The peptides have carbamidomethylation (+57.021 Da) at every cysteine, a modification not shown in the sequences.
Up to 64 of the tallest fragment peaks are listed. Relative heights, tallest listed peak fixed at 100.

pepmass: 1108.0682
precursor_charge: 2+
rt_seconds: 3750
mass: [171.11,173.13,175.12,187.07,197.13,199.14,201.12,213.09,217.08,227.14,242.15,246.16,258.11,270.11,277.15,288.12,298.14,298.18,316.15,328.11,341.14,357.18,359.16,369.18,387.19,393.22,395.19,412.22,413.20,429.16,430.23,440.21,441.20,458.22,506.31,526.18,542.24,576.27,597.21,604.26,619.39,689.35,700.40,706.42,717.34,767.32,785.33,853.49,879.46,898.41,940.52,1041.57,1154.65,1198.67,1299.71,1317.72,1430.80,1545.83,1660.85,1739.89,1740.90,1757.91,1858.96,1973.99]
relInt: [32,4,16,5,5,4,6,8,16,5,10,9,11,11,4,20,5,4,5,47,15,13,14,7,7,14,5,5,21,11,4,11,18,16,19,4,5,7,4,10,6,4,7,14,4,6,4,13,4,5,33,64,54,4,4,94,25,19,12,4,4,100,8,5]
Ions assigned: y(1) +R = 175.12 | y(2) +A = 246.16 | y(3) +F = 393.22 | y(4) +L = 506.31 | y(5) +I = 619.39 | y(6) +S = 706.42 | y(7) +F = 853.49 | y(8) +S = 940.52 | y(9) +T = 1041.57 | y(10) +L = 1154.65 | y(11) +Y = 1317.72 | y(12) +I = 1430.80 | y(13) +D = 1545.83 | y(14) +D = 1660.85 | y(15) +P = 1757.91 | y(15)++ = 879.46 | y(16) +T = 1858.96 | y(17) +D = 1973.99 | b(2) +VA = 171.11 | b(3) +A = 242.15 | b(4) +D = 357.18 | b(5) +T = 458.22 | b(8) +PDD = 785.33 | b(9) +I = 898.41 | y(11)-H2O = 1299.71 | y(15)-H2O = 1739.89 | b(5)-H2O = 440.21 | b(8)-H2O = 767.32 | a(5) = 430.23 | int. SI-CO = 173.13 | int. AD = 187.07 | int. SI = 201.12 | int. PD = 213.09 | int. DT = 217.08 | int. AAD = 258.11 | int. ADT-H2O = 270.11 | int. IY = 277.15 | int. ADT = 288.12 | int. PDD = 328.11 | int. AADT = 359.16 | int. DTPD = 429.16 | int. PDDI = 441.20 | int. PDDIY = 604.26 | int. PDDIYL = 717.34 | y(15)-H2O isotope = 1740.90
Candidates: {"VAADTPDDIYLTSFSILFAR": "secure"}
Intensity explained: 87% | Backbone bonds with an ion: 18 of 19 | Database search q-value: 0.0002 | Protein: Small GTP-binding protein (Cthe_0042, A3DBF4) | Position in protein: 249-268 | Organism: Acetivibrio thermocellus | Measured neutral mass: 2214.122 Da | Order not fixed by the main ion series: V1-A2

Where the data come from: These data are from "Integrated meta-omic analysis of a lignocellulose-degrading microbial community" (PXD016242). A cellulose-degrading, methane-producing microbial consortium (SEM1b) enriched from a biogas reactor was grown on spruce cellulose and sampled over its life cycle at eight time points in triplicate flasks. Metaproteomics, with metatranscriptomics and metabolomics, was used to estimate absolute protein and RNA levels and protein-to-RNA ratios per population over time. The sample: organism: SEM1b microbial consortium (Ruminiclostridium thermocellum, Coprothermobacter proteolyticus, Methanothermobacter thermautotrophicus and others); material: cells from culture; medium: spruce cellulose medium; time: 18 h. Proteolytic enzyme: trypsin. For these measurements the instrument was Q Exactive and fragmentation was done by HCD.